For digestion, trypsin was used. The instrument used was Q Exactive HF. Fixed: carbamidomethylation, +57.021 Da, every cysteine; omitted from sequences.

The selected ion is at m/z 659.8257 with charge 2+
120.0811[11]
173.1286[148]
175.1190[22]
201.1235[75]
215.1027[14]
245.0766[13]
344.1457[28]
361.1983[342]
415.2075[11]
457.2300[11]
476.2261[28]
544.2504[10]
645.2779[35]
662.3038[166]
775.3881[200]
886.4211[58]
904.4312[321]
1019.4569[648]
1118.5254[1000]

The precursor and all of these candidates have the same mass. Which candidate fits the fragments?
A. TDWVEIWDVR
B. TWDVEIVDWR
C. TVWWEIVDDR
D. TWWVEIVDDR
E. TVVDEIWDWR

Option E, TVVDEIWDWR.

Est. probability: 0.99
Assigned peaks:
mz,ion
173.1286,a2
175.1190,y1
201.1235,b2
215.1027,internal VD
245.0766,internal DE
344.1457,internal VDE
361.1983,y2
457.2300,internal VDEI
476.2261,y3
645.2779,y4-NH3
662.3038,y4
775.3881,y5
886.4211,y6-H2O
904.4312,y6
1019.4569,y7
1118.5254,y8